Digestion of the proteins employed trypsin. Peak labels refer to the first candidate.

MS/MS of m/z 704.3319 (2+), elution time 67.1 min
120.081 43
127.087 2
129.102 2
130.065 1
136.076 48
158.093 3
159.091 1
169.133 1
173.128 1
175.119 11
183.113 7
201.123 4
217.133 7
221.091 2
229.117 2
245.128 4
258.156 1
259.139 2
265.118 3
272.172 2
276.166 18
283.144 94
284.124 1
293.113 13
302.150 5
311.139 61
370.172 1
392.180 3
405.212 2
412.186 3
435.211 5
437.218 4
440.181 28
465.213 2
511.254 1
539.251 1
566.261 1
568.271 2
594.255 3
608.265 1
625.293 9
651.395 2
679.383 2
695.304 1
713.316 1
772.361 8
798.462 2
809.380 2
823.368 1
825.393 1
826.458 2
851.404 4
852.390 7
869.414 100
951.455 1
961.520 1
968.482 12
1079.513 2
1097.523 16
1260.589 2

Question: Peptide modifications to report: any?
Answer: None.

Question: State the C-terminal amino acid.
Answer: R, that is, arginine.

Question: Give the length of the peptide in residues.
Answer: Number of residues: 11.

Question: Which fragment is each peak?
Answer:
175.119 y1
276.166 y2
405.212 y3
568.271 y4
625.293 y5
772.361 y6
869.414 y7
435.211 y7^2+
968.482 y8
1097.523 y9
1260.589 y10
311.139 b2
440.181 b3
539.251 b4
158.093 y1-17
258.156 y2-18
259.139 y2-17
608.265 y5-17
851.404 y7-18
852.390 y7-17
951.455 y8-17
1079.513 y9-18
283.144 a2
412.186 a3
511.254 a4
201.123 int EV-28
217.133 int PF-28
221.091 int GY
229.117 int EV
245.128 int PF
265.118 int YE-28
293.113 int YE
302.150 int PFG
392.180 int YEV
465.213 int PFGY
594.255 int PFGYE
695.304 int PFGYET
120.081 immonium F
136.076 immonium Y

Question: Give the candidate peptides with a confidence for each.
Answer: FYEVPFGYETR - 0.99

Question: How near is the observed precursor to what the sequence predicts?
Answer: That is an error of -1.0 ppm, since the calculated m/z is 704.3326.

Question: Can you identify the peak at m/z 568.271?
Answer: Identity of m/z 568.271: y4 - the last 4 residues (YETR), charge 1+.